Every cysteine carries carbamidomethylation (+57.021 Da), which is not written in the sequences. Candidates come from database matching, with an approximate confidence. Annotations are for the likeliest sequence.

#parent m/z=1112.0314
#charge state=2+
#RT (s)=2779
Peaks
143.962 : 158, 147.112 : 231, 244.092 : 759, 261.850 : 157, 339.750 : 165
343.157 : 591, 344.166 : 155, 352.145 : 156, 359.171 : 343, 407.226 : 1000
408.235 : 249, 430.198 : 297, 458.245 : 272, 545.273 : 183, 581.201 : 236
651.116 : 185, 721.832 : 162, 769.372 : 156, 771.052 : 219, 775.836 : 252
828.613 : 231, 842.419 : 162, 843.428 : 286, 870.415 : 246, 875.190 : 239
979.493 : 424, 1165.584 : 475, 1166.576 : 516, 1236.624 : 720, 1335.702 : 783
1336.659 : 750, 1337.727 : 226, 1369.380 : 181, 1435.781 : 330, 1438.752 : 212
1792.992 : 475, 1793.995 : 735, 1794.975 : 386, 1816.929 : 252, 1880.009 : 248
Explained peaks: 147.112 (y1), 244.092 (b2), 343.157 (b3), 359.171 (int. PFN), 407.226 (y3), 430.198 (b4), 842.419 (y7), 843.428 (y7 isotope), 870.415 (b8-NH3)
Peptide candidates:
  QDVSPFNVVAWHGNYTPYK selected as M+1 | 60%
  QDVSPFN[+0.9840]VVAWHGNYTPYK | 20%
  QDVSPFNVVAWHGN[+0.9840]YTPYK | 10%
Species: Homo sapiens
Observed mass: 2222.048 Da (M+1 peak)

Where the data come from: Biological source: Homo sapiens. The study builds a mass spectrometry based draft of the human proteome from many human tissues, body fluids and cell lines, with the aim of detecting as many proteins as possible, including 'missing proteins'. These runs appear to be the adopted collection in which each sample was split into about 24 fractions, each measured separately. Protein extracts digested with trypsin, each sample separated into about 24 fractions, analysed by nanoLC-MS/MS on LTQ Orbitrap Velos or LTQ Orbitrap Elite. The proteins had been digested by trypsin. Which fragmentation method? HCD.